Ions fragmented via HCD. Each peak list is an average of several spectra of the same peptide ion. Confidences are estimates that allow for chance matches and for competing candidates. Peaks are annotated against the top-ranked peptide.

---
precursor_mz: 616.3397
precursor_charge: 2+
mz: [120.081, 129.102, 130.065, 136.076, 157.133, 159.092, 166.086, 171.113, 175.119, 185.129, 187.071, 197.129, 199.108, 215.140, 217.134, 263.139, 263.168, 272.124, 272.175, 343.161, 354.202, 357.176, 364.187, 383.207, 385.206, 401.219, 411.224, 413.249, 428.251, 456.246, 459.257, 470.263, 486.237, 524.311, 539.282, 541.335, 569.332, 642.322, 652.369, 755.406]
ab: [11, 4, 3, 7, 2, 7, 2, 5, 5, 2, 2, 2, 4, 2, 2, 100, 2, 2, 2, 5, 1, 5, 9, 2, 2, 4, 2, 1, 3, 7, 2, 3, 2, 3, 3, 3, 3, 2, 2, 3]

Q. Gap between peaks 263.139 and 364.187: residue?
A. Peak-to-peak difference 101.048; matches threonine (T), residue mass 101.048.

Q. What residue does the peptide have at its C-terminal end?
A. F (phenylalanine).

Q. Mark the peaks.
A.
166.086,y1 +F
263.139,y2 +P
364.187,y3 +T
171.113,b2 +LG
385.206,b4 +VD
456.246,b5 +A
569.332,b6 +I
755.406,b7 +W
459.257,y4-H2O
428.251,a5
541.335,a6
157.133,AI-CO internal
185.129,AI internal
187.071,DA internal
197.129,LT-H2O internal
199.108,TP internal
215.140,LT internal
272.124,GVD internal
343.161,GVDA internal
383.207,WLT-H2O internal
401.219,WLT internal
413.249,IWL internal
486.237,DAIW internal
120.081,Imm-F
159.092,Imm-W

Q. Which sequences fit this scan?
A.
* LGVDAIWLTPF (very high)

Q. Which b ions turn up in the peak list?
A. b2, b4, b5, b6 and b7.